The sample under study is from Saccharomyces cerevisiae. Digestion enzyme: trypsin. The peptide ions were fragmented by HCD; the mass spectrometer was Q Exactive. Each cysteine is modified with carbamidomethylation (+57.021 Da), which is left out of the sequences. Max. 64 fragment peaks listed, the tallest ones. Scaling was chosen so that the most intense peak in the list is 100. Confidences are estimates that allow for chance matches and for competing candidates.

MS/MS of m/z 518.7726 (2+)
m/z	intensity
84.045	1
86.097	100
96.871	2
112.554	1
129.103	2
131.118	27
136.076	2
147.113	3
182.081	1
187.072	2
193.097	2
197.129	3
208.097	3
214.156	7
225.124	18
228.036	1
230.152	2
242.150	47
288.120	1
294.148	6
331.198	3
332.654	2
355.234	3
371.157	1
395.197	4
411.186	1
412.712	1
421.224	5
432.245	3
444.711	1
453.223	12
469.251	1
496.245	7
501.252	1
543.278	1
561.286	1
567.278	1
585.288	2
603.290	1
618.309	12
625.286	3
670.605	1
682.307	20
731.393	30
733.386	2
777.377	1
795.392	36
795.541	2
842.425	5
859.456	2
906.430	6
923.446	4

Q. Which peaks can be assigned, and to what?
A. {"imm(E-H2O)": 84.045, "imm(L/I)": 86.097, "y1-H2O+": 129.103, "y1+": 147.113, "GE internal": 187.072, "a2+": 214.156, "b2-NH3+": 225.124, "y2-CH4SO+": 230.152, "b2+": 242.150, "GET internal": 288.120, "y2+": 294.148, "y3-CH4SO+": 331.198, "y6-H2O++": 332.654, "b3+": 355.234, "y3+": 395.197, "y4-CH4SO+": 432.245, "y8-H2O++": 453.223, "y4+": 496.245, "y5-CH4SO+": 561.286, "y6-CH4SO+": 618.309, "y5+": 625.286, "y6+": 682.307, "y7-CH4SO+": 731.393, "y7-H2O+": 777.377, "y7+": 795.392, "y8-CH4SO+": 859.456, "y8-NH3+": 906.430, "y8+": 923.446}

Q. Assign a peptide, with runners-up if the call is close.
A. IQLGETTM(ox)K
Posterior probability: 99%